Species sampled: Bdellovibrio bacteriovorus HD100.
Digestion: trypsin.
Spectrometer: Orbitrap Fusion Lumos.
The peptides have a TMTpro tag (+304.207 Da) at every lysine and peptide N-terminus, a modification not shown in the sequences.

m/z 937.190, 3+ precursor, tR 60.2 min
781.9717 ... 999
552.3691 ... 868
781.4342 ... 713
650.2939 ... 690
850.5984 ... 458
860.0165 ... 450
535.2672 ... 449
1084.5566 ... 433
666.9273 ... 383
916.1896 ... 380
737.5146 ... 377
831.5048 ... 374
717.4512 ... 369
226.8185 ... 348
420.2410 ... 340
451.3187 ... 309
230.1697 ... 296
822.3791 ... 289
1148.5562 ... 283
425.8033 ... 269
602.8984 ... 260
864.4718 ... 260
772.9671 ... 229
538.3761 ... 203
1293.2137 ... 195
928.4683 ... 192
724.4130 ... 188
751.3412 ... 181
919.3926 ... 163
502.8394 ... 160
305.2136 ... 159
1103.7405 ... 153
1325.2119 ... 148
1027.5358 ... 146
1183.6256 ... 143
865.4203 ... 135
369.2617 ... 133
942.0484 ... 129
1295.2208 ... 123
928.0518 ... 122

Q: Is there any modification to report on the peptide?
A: Yes, the peptide is modified: oxidation on M13.

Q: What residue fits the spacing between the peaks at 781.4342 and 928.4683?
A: Gap of 147.0341 observed, consistent with residue mass 147.0354 for methionine (M) with oxidation.

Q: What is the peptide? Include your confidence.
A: KLPGVTQTEVGYM(+15.99)GGDTK
Confidence in the match: 99%

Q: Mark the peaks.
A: 781.9717 is b9++, 552.3691 is y2+, 781.4342 is y5+, 850.5984 is b2+, 860.0165 is b11++, 1084.5566 is y8-CH4SO+, 666.9273 is b7++, 737.5146 is b1+, 831.5048 is b10++, 717.4512 is b8++, 451.3187 is y1+, 1148.5562 is y8+, 425.8033 is b2++, 602.8984 is b6++, 864.4718 is y6-CH4SO+, 772.9671 is b9-H2O++, 928.4683 is y6+, 724.4130 is y4+, 502.8394 is b4++, 305.2136 is cleaved tag, 1103.7405 is b5+, 1027.5358 is y7-CH4SO+, 1183.6256 is y9-CH4SO+, 369.2617 is b1++

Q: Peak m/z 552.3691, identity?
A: m/z 552.3691 = y2+; the last 2 residues (TK), charge 1+.

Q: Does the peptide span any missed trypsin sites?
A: 1 skipped, after K1.